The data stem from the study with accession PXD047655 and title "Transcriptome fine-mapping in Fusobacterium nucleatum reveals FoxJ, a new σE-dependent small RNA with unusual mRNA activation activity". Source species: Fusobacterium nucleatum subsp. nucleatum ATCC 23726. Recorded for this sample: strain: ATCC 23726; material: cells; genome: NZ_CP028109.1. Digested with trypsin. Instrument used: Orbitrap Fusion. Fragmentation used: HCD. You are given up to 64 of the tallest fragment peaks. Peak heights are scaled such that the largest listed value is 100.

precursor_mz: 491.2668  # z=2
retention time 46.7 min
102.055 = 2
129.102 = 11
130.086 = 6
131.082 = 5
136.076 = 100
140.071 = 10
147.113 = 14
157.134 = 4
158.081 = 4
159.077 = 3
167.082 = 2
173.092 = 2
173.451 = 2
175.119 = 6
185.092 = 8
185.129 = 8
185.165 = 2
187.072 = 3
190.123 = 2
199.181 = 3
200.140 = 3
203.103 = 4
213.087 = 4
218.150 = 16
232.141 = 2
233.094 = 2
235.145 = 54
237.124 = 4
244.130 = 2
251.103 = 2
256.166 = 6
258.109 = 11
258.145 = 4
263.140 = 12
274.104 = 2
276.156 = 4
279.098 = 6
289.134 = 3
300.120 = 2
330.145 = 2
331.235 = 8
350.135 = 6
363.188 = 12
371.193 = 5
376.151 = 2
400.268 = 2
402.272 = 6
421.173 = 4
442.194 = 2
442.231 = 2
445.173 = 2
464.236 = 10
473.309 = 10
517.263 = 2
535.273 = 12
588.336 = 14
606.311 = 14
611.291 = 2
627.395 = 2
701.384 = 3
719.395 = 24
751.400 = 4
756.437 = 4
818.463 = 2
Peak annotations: y1+ at 147.113, y2+ at 276.156, y3+ at 363.188, y4+ at 464.236, y5+ at 535.273, y6+ at 606.311, y7+ at 719.395, y8+ at 818.463, b2+ at 263.140, y1-H2O+ at 129.102, y1-NH3+ at 130.086, y2-H2O+ at 258.145, y5-H2O+ at 517.263, y7-H2O+ at 701.384, a2+ at 235.145, int(LA-CO) at 157.134, int(AT) at 173.092, int(LA) at 185.129, int(AAT) at 244.130, int(LAA) at 256.166, Imm-E at 102.055, Imm-Y at 136.076
Peptide call: YVLAATSEK
Confidence: 99%
Modified residues: none | Formula: C44H72N10O15 | Precursor error: +1.2 ppm | Intensity explained: 63% | Bonds covered: 8 of 8 | Protein: Probable cytosol aminopeptidase (pepA, Q8RHT8)
Another precursor seems to contribute: ETYDAALAK, 2+, precursor 491.25. Ions: y2+ at 218.150, y3+ at 331.235, y4+ at 402.272, y5+ at 473.309, y6+ at 588.336, y7+ at 751.400